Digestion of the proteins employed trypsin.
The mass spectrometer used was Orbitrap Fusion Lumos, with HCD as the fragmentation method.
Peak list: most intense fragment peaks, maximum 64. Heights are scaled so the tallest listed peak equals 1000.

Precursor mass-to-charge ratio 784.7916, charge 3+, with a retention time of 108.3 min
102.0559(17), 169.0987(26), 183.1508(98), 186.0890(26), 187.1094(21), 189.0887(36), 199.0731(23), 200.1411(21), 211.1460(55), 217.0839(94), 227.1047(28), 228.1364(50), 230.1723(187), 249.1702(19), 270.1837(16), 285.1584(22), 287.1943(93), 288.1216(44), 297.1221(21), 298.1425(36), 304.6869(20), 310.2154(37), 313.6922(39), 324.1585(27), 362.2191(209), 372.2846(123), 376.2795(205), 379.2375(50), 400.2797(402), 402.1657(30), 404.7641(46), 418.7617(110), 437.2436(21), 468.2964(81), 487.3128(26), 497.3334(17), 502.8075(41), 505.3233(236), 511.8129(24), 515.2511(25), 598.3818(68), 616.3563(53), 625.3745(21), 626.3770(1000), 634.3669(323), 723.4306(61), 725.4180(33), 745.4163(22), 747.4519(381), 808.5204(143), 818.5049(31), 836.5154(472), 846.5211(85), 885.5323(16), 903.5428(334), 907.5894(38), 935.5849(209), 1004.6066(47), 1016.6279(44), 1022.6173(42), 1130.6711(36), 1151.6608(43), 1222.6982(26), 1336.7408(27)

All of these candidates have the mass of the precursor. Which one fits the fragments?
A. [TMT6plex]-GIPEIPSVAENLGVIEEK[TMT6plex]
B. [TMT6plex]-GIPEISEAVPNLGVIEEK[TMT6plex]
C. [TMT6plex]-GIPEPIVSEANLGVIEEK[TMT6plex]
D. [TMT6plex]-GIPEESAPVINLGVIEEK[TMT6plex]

Option C. b and y ions matched: 16 for A, 14 for B, 19 for C and 14 for D.

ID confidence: high
Marked peaks:
* 102.0559 = imm. E
* 169.0987 = int. VS-H2O
* 183.1508 = int. IP-CO
* 186.0890 = int. AN
* 187.1094 = int. VS
* 189.0887 = int. SE-CO
* 199.0731 = int. SE-H2O
* 200.1411 = int. NL-CO
* 211.1460 = int. IP
* 217.0839 = int. SE
* 227.1047 = int. PE
* 228.1364 = int. NL
* 230.1723 = tag ion
* 270.1837 = int. LGV
* 285.1584 = int. NLG
* 287.1943 = b1
* 288.1216 = int. SEA
* 310.2154 = int. PIV
* 324.1585 = int. PEP
* 372.2846 = a2
* 376.2795 = y1
* 400.2797 = b2
* 402.1657 = int. SEAN
* 437.2436 = int. IPEP
* 487.3128 = y2-H2O
* 497.3334 = b3
* 505.3233 = y2
* 598.3818 = a4
* 616.3563 = y3-H2O
* 626.3770 = b4
* 634.3669 = y3
* 723.4306 = b5
* 747.4519 = y4
* 808.5204 = a6
* 818.5049 = b6-H2O
* 836.5154 = b6
* 846.5211 = y5
* 885.5323 = y6-H2O
* 903.5428 = y6
* 907.5894 = a7
* 935.5849 = b7
* 1004.6066 = b8-H2O
* 1016.6279 = y7
* 1022.6173 = b8
* 1130.6711 = y8
* 1151.6608 = b9
* 1222.6982 = b10
* 1336.7408 = b11